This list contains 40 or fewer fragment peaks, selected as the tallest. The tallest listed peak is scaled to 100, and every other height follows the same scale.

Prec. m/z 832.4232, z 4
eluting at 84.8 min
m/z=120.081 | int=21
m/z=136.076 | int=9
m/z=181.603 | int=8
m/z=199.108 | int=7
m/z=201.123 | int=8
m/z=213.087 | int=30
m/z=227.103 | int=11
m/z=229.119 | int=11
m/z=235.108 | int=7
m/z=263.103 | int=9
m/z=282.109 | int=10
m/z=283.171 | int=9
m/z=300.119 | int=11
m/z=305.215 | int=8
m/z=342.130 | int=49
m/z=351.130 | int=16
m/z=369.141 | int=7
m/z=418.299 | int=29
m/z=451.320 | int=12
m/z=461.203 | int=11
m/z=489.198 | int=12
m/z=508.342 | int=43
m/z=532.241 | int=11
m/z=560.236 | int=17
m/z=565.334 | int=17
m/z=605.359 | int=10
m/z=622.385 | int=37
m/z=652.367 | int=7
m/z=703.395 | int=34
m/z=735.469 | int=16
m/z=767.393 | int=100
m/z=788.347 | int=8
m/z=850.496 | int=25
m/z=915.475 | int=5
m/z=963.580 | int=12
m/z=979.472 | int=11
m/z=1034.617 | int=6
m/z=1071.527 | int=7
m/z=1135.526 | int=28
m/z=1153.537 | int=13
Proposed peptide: (+304.21)-LM(+15.99)SDPDSSIIDFYPEDFAIDLNGK(+304.21)
Match probability: 99%
Chemical formula: C137[13C]14H230N28[15N]4O49S | Calculated mass: 3325.6561 Da | Precursor mass error: +2.3 ppm | Share of listed intensity explained: 89% | Backbone bonds with an ion: 13 of 23 | Protein match: 5'-3' exoribonuclease 2 (Xrn2, Q9DBR1) | Measured neutral mass: 3325.664 Da
Marked peaks: 767.393 = b4, 342.130 = internal PED, 508.342 = y2, 622.385 = y3, 703.395 = b4-CH4SO, 213.087 = internal DP, 418.299 = b1, 1135.526 = b8-H2O, 850.496 = y5, 120.081 = immonium F, 565.334 = b2, 560.236 = internal PEDFA, 735.469 = y4, 1153.537 = b8, 451.320 = y1, 489.198 = internal PEDF, 963.580 = y6, 227.103 = internal PE, 979.472 = b6, 229.119 = internal ID, 300.119 = internal SDP, 282.109 = internal SDP-H2O, 605.359 = y3-NH3, 263.103 = internal DF, 136.076 = immonium Y, 305.215 = whole tag, 201.123 = internal SI, 235.108 = internal DF-CO, 199.108 = internal PE-CO, 652.367 = b3, 1034.617 = y7, 915.475 = b6-CH4SO

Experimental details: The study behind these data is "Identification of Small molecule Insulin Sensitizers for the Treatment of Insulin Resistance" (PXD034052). The sample was obtained from Mus musculus. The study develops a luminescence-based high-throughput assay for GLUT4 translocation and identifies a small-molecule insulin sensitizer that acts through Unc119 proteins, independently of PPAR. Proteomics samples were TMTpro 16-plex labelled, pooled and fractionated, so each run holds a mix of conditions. Conditions of this sample: multiplex: pooled TMTpro-16plex channels of mixed experimental conditions. Proteolytic enzyme: trypsin. The measurements used Orbitrap Eclipse as the mass spectrometer and HCD for fragmentation.